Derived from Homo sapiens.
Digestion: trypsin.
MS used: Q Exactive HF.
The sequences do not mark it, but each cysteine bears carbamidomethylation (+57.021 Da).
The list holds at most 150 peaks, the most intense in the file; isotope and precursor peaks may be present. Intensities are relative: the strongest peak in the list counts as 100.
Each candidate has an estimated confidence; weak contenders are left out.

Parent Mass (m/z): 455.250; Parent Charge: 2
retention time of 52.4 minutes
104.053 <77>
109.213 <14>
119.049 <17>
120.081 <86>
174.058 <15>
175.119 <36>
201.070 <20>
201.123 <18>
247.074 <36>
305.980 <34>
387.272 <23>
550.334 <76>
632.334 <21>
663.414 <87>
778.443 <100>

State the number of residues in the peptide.
The peptide is 7 residues long.

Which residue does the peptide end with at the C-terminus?
Arginine [R].

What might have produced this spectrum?
MDLYVLR
Estimated probability: 90%

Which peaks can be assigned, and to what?
104.05 → Imm-M
175.12 → y1
247.07 → b2
387.27 → y3
550.33 → y4
663.41 → y5
778.44 → y6